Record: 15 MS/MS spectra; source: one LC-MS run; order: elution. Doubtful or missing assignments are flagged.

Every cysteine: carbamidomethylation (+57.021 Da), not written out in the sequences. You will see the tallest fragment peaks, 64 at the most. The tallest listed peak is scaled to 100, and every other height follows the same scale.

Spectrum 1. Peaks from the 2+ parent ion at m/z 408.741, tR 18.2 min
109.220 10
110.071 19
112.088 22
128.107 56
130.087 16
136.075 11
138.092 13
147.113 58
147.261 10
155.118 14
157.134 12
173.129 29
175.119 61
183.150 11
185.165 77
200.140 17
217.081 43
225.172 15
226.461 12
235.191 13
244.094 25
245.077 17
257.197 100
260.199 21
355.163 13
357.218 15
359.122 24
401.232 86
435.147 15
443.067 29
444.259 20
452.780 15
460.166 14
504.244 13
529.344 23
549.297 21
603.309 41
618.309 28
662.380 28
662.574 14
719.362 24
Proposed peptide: unassigned

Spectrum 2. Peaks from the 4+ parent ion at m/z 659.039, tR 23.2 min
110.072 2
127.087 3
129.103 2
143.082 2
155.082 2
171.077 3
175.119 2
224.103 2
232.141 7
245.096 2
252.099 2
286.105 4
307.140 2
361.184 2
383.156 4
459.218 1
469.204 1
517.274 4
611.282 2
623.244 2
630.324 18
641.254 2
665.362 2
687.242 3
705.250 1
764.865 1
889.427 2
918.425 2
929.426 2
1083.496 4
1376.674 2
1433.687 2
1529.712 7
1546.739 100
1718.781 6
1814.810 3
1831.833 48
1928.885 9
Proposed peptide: unidentified

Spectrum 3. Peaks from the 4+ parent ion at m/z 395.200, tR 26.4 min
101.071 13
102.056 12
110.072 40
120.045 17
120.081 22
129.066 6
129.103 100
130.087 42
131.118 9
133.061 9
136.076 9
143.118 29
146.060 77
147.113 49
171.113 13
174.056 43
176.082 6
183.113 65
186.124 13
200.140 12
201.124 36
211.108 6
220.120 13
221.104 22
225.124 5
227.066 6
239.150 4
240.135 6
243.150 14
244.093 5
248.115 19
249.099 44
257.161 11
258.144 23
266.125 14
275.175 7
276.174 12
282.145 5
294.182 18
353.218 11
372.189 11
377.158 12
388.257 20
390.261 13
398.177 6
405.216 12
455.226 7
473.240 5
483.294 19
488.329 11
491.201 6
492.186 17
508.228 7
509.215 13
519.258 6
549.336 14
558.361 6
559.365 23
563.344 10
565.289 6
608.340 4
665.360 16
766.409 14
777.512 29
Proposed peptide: unidentified

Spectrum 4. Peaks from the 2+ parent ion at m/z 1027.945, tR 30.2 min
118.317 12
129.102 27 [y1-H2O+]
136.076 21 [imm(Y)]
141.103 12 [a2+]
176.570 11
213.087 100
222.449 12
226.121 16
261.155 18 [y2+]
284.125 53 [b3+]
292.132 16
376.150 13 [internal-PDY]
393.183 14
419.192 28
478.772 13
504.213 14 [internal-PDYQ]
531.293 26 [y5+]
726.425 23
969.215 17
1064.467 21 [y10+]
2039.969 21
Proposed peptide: APDYQTEADSDTTEAQANK (about even, 60%)

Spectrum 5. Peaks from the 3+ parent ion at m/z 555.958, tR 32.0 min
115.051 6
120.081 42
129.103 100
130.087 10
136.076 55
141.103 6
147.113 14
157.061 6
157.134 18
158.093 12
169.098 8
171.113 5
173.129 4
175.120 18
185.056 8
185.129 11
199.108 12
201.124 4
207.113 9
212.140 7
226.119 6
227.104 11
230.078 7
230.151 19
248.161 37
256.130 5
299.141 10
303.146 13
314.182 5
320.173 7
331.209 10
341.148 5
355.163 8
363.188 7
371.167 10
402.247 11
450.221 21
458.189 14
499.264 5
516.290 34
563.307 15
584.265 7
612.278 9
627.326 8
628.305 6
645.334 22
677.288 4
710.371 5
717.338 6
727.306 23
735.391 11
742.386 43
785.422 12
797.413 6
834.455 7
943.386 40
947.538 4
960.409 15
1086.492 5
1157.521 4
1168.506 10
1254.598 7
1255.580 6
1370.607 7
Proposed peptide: unassigned

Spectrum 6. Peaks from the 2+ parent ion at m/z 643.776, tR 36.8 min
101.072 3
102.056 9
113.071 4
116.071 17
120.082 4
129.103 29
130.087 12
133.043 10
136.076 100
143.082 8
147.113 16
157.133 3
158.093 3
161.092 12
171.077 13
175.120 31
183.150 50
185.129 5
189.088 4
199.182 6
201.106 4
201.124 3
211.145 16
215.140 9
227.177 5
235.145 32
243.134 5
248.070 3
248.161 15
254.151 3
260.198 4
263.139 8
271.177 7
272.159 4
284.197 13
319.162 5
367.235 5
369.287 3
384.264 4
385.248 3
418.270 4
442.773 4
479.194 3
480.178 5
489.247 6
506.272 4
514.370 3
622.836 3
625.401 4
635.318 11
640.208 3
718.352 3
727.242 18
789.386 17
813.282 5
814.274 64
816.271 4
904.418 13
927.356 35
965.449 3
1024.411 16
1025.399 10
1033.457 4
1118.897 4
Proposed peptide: no confident match

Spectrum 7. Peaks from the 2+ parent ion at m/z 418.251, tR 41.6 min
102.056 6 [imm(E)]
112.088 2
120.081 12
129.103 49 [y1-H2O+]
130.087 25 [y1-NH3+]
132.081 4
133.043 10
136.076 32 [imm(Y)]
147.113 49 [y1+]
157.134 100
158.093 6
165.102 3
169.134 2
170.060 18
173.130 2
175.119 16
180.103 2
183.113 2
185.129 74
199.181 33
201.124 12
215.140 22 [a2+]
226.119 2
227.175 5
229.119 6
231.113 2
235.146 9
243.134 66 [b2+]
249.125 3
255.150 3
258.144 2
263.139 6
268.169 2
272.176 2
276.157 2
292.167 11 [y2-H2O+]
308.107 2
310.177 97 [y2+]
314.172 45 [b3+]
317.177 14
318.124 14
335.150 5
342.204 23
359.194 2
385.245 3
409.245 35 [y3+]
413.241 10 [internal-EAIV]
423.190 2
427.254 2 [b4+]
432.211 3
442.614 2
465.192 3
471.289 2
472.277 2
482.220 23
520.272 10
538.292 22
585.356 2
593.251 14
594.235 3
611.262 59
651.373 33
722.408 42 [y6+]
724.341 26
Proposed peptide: IEAIVYK (more likely than not, 70%) / IIADIYK (less likely, 15%)

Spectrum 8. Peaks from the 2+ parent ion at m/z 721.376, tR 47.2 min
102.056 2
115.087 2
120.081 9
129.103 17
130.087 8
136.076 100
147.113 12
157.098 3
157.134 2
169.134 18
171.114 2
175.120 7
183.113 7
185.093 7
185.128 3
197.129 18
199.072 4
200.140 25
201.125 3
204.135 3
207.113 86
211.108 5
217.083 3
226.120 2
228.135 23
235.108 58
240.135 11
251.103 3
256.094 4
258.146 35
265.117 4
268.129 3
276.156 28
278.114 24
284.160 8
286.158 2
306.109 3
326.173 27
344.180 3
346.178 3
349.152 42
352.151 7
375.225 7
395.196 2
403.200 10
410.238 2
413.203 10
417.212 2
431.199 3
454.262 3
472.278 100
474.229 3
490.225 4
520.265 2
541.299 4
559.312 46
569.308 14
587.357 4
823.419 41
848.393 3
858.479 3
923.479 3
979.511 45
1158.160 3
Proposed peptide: no peptide assigned

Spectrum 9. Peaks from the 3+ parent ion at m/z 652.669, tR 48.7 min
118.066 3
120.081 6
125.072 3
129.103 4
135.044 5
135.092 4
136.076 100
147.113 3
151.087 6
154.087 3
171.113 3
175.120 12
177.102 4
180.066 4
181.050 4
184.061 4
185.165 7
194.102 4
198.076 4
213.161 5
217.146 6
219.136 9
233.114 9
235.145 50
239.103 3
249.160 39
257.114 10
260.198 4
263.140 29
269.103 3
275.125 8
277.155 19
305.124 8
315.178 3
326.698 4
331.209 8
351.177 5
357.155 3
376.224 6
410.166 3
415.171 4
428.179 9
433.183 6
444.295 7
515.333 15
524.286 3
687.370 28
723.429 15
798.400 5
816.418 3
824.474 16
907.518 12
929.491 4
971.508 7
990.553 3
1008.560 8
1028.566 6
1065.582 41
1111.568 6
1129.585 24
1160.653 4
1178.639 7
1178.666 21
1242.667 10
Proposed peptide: unassigned

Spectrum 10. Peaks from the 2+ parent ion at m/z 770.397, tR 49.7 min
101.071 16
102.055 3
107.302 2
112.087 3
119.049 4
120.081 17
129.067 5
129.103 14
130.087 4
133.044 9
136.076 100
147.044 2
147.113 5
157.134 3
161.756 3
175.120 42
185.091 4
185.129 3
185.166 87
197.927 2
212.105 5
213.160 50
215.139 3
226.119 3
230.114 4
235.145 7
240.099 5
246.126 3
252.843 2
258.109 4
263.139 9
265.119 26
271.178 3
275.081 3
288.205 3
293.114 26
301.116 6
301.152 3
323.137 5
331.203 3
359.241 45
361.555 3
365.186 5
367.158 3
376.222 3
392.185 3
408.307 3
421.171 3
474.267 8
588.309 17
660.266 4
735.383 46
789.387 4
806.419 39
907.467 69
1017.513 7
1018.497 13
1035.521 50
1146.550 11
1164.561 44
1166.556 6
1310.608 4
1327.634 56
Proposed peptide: unidentified

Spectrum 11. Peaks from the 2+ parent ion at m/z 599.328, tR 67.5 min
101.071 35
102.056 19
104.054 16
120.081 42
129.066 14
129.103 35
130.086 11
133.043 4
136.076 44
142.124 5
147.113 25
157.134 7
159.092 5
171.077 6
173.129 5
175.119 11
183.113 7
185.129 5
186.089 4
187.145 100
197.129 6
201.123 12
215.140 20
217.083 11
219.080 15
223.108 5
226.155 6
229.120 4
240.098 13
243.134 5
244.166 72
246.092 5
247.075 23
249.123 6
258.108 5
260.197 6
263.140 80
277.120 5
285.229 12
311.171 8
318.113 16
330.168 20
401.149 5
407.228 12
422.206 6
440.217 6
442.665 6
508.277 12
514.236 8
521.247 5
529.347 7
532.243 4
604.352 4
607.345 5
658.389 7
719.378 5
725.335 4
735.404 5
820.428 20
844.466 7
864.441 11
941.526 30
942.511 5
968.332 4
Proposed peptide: no confident match
A peptide near this m/z would explain some peaks: TIDMALEGVEQVTYPK (3+, m/z 598.64): 147.11 = y1+, 215.14 = b2+, 244.17 = y2+, 330.17 = b3+, 407.23 = y3+, 508.28 = y4+, 532.24 = b5+, 607.35 = y5+, 735.40 = y6+, 864.44 = y7+

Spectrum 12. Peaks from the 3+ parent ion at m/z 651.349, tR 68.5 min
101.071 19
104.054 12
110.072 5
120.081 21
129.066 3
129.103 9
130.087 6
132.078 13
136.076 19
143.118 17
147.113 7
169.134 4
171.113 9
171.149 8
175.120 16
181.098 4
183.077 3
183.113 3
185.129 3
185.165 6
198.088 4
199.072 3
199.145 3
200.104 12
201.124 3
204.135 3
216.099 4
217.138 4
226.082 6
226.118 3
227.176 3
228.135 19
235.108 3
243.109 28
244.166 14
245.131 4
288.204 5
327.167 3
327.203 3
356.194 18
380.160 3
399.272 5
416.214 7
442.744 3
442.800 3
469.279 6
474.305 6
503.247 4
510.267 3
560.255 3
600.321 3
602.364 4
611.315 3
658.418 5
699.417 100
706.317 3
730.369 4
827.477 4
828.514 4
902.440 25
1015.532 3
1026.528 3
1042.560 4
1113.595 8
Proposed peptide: unidentified
A peptide near this m/z would explain some peaks: NQILMQSGTAMLAQANTQPQSVIR (4+, m/z 650.84): 175.12 = y1+, 243.11 = b2+, 288.20 = y2+, 356.19 = b3+, 469.28 = b4+, 474.31 = y4+, 600.32 = b5+, 602.36 = y5+, 699.42 = y6+, 827.48 = y7+, 1042.56 = y9+, 1113.60 = y10+

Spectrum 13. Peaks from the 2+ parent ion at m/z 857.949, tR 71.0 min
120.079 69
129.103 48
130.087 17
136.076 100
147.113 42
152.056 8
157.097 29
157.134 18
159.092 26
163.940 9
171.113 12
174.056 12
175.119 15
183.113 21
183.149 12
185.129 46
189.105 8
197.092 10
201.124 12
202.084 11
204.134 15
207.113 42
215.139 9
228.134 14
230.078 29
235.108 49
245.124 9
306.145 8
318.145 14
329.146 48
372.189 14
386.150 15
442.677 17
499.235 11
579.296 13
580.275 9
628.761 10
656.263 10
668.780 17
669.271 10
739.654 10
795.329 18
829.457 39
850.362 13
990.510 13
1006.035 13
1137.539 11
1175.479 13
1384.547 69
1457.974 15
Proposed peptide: unknown

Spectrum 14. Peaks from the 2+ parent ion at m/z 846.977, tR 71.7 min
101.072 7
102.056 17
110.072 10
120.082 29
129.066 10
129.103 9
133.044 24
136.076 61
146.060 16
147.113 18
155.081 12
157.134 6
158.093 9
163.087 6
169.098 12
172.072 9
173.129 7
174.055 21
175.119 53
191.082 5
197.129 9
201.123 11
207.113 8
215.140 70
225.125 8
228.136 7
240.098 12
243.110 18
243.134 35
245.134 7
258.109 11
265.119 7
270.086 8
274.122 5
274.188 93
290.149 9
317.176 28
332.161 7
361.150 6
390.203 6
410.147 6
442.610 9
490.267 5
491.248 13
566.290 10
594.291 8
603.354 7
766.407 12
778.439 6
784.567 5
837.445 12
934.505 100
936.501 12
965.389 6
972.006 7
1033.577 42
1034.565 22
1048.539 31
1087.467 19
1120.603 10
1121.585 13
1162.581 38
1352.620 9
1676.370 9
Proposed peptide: unknown

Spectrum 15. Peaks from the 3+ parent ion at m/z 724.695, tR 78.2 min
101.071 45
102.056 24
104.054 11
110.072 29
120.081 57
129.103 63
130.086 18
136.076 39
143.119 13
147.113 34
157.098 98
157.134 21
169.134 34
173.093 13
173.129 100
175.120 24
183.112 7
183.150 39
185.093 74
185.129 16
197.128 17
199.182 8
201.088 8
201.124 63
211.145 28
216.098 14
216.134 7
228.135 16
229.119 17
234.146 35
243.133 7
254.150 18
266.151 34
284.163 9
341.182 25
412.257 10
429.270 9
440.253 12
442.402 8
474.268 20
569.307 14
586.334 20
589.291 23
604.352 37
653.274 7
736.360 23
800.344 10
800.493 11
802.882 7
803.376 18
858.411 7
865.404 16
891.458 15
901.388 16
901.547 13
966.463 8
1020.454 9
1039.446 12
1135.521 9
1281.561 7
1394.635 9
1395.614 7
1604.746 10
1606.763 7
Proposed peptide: no peptide assigned

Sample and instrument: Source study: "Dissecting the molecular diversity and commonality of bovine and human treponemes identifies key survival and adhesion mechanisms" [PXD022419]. Comparative genomics of bovine digital dermatitis treponemes, human treponemes and a bovine gastrointestinal treponeme, supported by shotgun proteomics of the sequenced strains grown in routine culture. Proteomes were used to confirm expression of genes unique to bovine strains, such as the phosphate utilisation cluster and the mannuronic acid sugar pathway. Experimental condition: organism: Treponema sp. T19; material: cell pellet. For digestion, trypsin was used. The measurements were made on Q Exactive.